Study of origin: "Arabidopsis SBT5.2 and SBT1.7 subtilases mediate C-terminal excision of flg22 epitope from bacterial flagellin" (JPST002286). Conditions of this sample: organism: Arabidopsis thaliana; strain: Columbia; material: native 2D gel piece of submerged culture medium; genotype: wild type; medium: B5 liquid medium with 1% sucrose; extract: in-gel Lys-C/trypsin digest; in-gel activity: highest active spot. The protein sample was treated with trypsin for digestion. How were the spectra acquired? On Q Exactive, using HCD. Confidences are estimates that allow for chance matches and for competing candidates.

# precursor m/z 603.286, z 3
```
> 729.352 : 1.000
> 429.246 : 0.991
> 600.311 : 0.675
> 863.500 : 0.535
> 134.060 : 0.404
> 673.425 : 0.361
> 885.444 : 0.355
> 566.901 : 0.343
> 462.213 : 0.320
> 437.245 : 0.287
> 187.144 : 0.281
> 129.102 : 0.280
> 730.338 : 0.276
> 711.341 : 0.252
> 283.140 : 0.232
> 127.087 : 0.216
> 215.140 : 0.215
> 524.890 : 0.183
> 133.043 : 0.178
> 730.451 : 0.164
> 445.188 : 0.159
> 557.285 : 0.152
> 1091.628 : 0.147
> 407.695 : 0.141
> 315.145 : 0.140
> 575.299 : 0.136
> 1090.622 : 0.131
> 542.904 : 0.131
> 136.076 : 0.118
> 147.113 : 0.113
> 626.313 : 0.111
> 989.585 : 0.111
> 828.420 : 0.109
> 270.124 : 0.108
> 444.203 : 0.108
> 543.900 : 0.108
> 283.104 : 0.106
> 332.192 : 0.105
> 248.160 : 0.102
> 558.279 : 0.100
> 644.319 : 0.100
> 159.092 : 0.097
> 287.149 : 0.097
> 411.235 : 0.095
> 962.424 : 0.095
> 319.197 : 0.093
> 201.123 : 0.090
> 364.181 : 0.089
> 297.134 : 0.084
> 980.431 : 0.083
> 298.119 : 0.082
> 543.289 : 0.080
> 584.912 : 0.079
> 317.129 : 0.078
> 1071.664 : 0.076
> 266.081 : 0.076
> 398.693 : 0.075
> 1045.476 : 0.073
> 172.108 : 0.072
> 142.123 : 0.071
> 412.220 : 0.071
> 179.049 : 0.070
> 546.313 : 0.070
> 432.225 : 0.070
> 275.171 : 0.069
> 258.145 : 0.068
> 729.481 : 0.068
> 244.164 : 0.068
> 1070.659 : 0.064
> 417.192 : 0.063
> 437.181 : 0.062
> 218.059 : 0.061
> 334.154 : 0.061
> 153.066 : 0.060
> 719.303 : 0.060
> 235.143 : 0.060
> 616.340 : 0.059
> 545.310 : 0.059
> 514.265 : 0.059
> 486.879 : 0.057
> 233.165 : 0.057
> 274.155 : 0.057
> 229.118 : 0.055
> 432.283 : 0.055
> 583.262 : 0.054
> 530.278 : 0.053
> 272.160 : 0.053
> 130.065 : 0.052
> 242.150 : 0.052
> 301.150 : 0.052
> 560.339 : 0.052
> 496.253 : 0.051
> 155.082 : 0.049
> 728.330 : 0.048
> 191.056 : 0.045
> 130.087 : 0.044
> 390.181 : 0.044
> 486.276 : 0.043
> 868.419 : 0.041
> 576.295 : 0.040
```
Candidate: QWFISTC[Carbamidomethyl]GVEGNPGQK (confidence 0.99)
Mods: carbamidomethylation on C7
Molecular formula: C79H118N22O25S
Backbone bonds with an ion: 13 of 15
Neutral mass: 1806.836 Da
Order taken from the database: Q1-W2, S5-T6
Identified fragments: {"127.09": "int(PG-CO)", "129.10": "y1-H2O", "130.09": "y1-NH3", "133.04": "imm C(cam)", "147.11": "y1", "155.08": "int(PG)", "159.09": "imm W", "201.12": "int(IS)", "218.06": "int(C[Carbamidomethyl]G)", "229.12": "int(VE)", "258.15": "y2-NH3", "275.17": "y2", "283.14": "int(PGQ)", "287.15": "a2", "297.13": "b2-H2O", "298.12": "b2-NH3", "315.15": "b2", "317.13": "int(C[Carbamidomethyl]GV)", "332.19": "y3", "334.15": "int(WF)", "411.24": "y4-H2O", "412.22": "y4-NH3", "429.25": "y4", "444.20": "b3-H2O", "445.19": "b3-NH3", "462.21": "b3", "543.29": "y5", "557.29": "b4-H2O", "575.30": "b4", "600.31": "y6", "644.32": "b5-H2O", "711.34": "y7-H2O", "729.35": "y7", "828.42": "y8", "868.42": "y9-NH3", "885.44": "y9", "962.42": "b8-H2O", "980.43": "b8", "1045.48": "y10"}